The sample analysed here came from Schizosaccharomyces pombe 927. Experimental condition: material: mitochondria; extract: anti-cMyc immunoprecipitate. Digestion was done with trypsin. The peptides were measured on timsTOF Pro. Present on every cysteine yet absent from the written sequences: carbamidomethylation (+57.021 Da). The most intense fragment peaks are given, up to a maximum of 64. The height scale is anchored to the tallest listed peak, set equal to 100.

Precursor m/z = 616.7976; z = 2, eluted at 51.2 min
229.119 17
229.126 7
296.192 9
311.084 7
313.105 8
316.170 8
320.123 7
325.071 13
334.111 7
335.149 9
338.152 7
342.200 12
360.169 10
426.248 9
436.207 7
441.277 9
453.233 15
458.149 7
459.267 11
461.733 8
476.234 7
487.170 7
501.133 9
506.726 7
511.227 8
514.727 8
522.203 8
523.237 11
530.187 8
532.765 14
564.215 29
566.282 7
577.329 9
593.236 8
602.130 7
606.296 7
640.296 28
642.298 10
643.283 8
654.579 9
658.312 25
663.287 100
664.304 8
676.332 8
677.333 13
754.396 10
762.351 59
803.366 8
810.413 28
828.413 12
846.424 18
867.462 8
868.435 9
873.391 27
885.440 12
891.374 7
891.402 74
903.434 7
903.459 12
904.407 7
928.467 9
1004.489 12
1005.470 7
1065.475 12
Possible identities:
- EVIEVVCNDR (confident, 99%)
PTMs: only the fixed ones
Formula: C50H85N15O19S
Intensity explained: 39%
Source protein: Intermembrane lipid transfer protein vps1302 (vps1302, O42926)
Protein's organism: Schizosaccharomyces pombe
Neutral mass: 1231.581 Da
Residues the ladder does not order: E1-V2, C7-R10
What each peak is:
229.119 17 b2
229.126 7 ?
296.192 9 ?
311.084 7 ?
313.105 8 ?
316.170 8 ?
320.123 7 ?
325.071 13 ?
334.111 7 ?
335.149 9 ?
338.152 7 ?
342.200 12 b3
360.169 10 ?
426.248 9 ?
436.207 7 ?
441.277 9 ?
453.233 15 b4-H2O
458.149 7 ?
459.267 11 ?
461.733 8 ?
476.234 7 ?
487.170 7 ?
501.133 9 ?
506.726 7 ?
511.227 8 ?
514.727 8 ?
522.203 8 ?
523.237 11 ?
530.187 8 ?
532.765 14 ?
564.215 29 y4
566.282 7 ?
577.329 9 ?
593.236 8 ?
602.130 7 ?
606.296 7 ?
640.296 28 ?
642.298 10 ?
643.283 8 ?
654.579 9 ?
658.312 25 ?
663.287 100 y5
664.304 8 ?
676.332 8 ?
677.333 13 ?
754.396 10 ?
762.351 59 y6
803.366 8 ?
810.413 28 ?
828.413 12 ?
846.424 18 ?
867.462 8 ?
868.435 9 ?
873.391 27 y7-H2O
885.440 12 ?
891.374 7 ?
891.402 74 y7
903.434 7 ?
903.459 12 ?
904.407 7 ?
928.467 9 ?
1004.489 12 y8
1005.470 7 ?
1065.475 12 ?